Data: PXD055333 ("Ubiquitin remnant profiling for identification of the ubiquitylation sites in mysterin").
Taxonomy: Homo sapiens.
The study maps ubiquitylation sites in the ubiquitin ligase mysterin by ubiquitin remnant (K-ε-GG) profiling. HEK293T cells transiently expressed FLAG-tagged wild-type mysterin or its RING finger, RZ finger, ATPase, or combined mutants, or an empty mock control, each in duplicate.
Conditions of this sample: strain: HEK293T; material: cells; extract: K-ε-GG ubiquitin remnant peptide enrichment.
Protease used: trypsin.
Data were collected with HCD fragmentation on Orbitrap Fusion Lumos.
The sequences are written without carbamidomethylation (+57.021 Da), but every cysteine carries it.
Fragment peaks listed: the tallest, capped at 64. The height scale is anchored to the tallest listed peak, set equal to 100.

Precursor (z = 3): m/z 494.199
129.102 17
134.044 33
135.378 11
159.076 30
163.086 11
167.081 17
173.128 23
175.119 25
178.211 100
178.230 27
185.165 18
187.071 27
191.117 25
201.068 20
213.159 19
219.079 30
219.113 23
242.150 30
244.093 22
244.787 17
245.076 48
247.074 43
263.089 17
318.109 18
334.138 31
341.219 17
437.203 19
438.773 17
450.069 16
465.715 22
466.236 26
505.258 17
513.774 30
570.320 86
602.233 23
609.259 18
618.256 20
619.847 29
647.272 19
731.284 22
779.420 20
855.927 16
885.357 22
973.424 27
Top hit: MDAFMHEK(gg)NED
Probability correct: 0.99
Other candidates: none in contention
Mods: a diglycine remnant of ubiquitin on K8 | Share of listed intensity explained: 26% | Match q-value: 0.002 | Species: Homo sapiens | Observed mass: 1479.575 Da | Order taken from the database: M1-D2, F4-M5, H6-N9
Peak identities:
134.044 → y1
263.089 → y2
885.357 → y6
247.074 → b2
318.109 → b3
245.076 → y2-H2O
602.233 → y4-NH3
731.284 → y5-NH3
609.259 → y9-NH3^2
219.079 → a2
334.138 → internal DAF